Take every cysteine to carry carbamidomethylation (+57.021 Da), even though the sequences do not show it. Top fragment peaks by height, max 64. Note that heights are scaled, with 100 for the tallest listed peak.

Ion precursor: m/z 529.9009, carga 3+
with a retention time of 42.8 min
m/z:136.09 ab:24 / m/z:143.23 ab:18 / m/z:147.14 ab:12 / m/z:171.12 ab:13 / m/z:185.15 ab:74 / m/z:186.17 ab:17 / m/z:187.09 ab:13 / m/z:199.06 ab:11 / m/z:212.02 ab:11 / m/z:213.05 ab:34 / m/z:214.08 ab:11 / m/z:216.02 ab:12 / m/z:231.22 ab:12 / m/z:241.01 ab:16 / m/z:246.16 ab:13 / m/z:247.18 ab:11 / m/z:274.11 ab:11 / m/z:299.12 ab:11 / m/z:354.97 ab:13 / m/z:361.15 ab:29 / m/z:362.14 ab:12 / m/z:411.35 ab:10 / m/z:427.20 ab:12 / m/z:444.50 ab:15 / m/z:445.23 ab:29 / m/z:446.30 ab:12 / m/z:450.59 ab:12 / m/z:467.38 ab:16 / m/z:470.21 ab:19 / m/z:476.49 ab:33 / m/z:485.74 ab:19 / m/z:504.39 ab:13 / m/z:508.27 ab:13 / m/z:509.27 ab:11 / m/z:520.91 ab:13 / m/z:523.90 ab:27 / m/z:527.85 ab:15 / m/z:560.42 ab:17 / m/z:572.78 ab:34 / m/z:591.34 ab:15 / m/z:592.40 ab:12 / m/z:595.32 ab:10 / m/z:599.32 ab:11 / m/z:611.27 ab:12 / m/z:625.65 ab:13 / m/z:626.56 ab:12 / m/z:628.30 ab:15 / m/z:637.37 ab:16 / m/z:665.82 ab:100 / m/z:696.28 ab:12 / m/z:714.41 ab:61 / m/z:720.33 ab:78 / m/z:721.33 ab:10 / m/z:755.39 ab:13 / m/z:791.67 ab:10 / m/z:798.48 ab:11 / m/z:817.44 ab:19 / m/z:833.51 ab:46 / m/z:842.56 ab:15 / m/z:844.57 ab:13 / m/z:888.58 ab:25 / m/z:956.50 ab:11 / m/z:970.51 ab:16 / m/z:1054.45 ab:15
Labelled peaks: 185.15 y1 +R[+10.0083], 445.23 y3 +FI, 560.42 y4 +D, 720.33 y5 +C, 833.51 y6 +I, 970.51 y7 +H, 485.74 y7(2+), 665.82 y11(2+), 714.41 y12(2+) +P, 755.39 b7, 446.30 y3 13C, 721.33 y5 13C
Likeliest peptide: CPGESSHICDFIR[+10.0083]
Certainty: 0.99
Molecular formula: C59[13C]6H100N16[15N]4O22S2
Precursor error: -2.3 ppm
Matched intensity: 37%
Protein: Palmitoyl-protein thioesterase 1 (PPT1, P50897)
Protein positions: 152-164
Neutral mass: 1586.681 Da

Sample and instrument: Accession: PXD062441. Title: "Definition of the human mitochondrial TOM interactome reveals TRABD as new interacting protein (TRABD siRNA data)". Biological source: Homo sapiens. SILAC-labelled HEK293 Flp-In T-REx cells, siRNA knockdown for 72 h, equal lysate amounts mixed, urea lysis, reduction/alkylation, tryptic in-solution digestion; Vanquish Neo UHPLC coupled to Orbitrap Ascend Tribrid. Conditions of this sample: strain: HEK293 Flp-In T-REx; material: whole cell lysate; medium: SILAC DMEM high glucose with 10% dialyzed FBS; time: 72 h after siRNA transfection; silac mix: TRABD siRNA versus non-targeting siRNA. The proteins underwent trypsin digestion. Peptides were fragmented with HCD and the spectra were recorded on Orbitrap Ascend. Low-resolution MS/MS; allow 0.5 m/z on fragment masses.